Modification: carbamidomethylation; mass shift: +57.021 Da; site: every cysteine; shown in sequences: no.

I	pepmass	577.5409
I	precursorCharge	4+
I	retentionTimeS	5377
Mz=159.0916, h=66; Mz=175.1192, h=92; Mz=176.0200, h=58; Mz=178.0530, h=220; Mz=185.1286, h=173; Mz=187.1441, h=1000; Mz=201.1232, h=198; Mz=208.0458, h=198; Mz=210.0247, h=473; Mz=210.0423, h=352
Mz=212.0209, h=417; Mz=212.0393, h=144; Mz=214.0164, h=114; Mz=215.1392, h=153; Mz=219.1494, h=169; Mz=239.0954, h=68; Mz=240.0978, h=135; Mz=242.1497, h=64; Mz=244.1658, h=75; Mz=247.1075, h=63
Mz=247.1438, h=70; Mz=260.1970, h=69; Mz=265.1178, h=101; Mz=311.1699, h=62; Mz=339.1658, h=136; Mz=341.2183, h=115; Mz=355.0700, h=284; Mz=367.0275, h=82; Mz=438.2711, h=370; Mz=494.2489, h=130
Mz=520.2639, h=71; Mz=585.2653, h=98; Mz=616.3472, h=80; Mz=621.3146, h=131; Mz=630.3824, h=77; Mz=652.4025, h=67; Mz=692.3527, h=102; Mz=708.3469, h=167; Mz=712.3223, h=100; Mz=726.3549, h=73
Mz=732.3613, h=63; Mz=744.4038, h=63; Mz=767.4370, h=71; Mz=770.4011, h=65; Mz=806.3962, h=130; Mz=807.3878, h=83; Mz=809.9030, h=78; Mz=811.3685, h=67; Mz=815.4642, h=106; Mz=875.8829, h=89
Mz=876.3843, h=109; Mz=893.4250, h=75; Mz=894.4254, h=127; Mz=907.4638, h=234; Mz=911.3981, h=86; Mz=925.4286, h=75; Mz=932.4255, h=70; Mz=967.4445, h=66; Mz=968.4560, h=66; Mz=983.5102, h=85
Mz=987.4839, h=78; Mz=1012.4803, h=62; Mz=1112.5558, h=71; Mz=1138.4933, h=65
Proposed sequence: LATTDEHKEAVESEHQEILK
Match confidence: strong
Modified residues: none
Formula: C98H159N27O37
Error: -2.0 ppm
Share of listed intensity explained: 20%
Backbone bonds with an ion: 8 of 19
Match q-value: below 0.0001
Ion assignments: y3 2+ = 187.1441; b2 = 185.1286; y18 3+ = 708.3469; y8 = 983.5102; y5 = 630.3824; y9 = 1112.5558; y6 = 767.4370; y2 = 260.1970; y13 2+ = 770.4011

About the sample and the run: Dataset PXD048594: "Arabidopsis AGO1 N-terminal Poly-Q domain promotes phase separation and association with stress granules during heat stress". Origin (species): Arabidopsis thaliana. Experimental condition: material: seedlings, GFP immunoprecipitate. Peptides were generated by digestion with trypsin. Data acquired on Q Exactive Plus.